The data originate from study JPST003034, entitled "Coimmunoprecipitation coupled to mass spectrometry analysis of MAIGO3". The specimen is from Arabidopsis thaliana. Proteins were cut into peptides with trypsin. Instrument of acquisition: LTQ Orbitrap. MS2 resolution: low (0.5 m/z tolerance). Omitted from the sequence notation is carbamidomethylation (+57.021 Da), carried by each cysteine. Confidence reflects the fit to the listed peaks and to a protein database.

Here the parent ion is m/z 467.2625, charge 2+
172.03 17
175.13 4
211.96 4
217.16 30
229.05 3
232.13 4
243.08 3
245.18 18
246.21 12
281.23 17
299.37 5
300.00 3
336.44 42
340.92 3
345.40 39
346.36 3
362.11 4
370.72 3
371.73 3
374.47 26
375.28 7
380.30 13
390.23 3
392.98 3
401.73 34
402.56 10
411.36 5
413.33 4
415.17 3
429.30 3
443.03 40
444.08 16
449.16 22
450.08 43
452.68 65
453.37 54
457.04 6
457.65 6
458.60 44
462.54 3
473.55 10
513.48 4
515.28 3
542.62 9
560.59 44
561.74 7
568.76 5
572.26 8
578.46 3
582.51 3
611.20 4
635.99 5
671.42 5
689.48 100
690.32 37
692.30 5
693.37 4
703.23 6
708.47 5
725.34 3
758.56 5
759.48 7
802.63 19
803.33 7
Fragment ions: 217.16 is a2, 245.18 is b2, 345.40 is y6^2, 374.47 is y3 or b3, 458.60 is parent-H2O^2, 473.55 is y4, 542.62 is y5-H2O or b5-H2O, 560.59 is y5, 561.74 is y5 isotope, 689.48 is y6, 690.32 is y6 isotope, 759.48 is b7, 802.63 is y7
Possible peptides:
1. MLESVKAR 99%
Modified residues: none
Precursor error: -1.0 ppm
Cleavages seen: 5 of 7